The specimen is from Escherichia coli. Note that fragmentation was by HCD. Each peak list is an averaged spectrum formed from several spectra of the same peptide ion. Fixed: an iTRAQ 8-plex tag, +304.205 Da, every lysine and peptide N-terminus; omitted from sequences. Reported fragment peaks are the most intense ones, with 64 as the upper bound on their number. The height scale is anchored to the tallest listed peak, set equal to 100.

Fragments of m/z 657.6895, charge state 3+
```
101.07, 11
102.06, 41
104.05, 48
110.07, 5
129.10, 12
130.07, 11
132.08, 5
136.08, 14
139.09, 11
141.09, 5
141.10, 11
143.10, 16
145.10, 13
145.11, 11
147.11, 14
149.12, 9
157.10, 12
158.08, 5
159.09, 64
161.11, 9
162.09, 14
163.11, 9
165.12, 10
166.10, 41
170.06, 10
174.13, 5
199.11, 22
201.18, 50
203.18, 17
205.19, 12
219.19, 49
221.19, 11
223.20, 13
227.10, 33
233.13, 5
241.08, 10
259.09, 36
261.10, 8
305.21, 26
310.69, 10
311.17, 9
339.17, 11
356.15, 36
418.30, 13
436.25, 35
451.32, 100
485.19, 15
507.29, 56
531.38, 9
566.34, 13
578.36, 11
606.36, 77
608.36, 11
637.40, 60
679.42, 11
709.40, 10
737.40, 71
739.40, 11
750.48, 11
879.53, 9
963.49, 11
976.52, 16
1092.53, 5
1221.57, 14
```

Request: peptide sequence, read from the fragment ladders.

Precursor m/z 657.6895 at 3+ works out to 1970.047 Da neutral mass.

Take water plus a proton (19.018) as the start and read the y series from the C-terminus:
y1 451.32: +432.30 = K(+304.21)
y2 637.40: +186.08 = W
y3 750.48: +113.08 = L/I
y4 879.53: +129.05 = E
Subtracting the last y ion from MH+: 1091.52 = a stretch of undetermined residues

b series, read from the N-terminus, beginning at a proton (1.007):
b1 436.25: +435.24 = M with the terminal +304.21
b2 507.29: +71.04 = A
b3 606.36: +99.07 = V
b4 737.40: +131.04 = M
b6 963.49: +226.09 = maybe E + P; order not shown
b7 1092.53: +129.04 = E
b8 1221.57: +129.04 = E
Difference between MH+ less water and the last b ion: 731.47 = a stretch of undetermined residues

Result: MAVM(226.09 Da)EELWK, incomplete where a mass is shown. L stands for leucine or isoleucine, which have the same mass.

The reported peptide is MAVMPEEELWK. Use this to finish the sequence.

226.09 Da is PE, whose residues add up to 226.095.
The whole peptide comes to 1970.047 Da, against 1970.047 measured.

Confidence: firm
Interpreted peaks:
* 102.06 = immonium E
* 104.05 = immonium M
* 159.09 = immonium W
* 199.11 = int PE-CO
* 227.10 = int PE
* 241.08 = int EE-H2O
* 259.09 = int EE
* 305.21 = cleaved tag
* 310.69 = y(2)-NH3^2+
* 356.15 = int PEE
* 436.25 = b(1)
* 451.32 = y(1)
* 485.19 = int PEEE
* 507.29 = b(2)
* 578.36 = a(3)
* 606.36 = b(3)
* 637.40 = y(2)
* 709.40 = a(4)
* 737.40 = b(4)
* 750.48 = y(3)
* 879.53 = y(4)
* 963.49 = b(6)
* 1092.53 = b(7)
* 1221.57 = b(8)